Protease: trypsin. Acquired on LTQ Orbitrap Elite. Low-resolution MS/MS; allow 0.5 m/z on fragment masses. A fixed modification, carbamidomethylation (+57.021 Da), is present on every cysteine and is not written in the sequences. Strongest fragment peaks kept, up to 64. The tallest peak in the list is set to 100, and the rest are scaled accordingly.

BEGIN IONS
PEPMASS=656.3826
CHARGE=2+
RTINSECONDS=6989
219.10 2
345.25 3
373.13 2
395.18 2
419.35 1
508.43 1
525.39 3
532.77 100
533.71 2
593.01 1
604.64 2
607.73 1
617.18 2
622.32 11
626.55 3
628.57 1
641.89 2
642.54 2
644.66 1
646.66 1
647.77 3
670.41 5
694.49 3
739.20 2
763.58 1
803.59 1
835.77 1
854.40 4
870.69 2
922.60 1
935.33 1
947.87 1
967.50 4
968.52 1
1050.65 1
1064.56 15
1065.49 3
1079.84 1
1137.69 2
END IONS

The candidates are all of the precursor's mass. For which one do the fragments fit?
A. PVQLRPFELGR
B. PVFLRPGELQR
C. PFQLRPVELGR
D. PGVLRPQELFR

C
A count of matched b and y ions gives 5 for A, 3 for B, 9 for C and 3 for D.

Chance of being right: 99%
Fragment assignments:
525.39: y9-H2O++
670.41: y6+
967.50: b8+
968.52: b8+ 13C
1137.69: b10+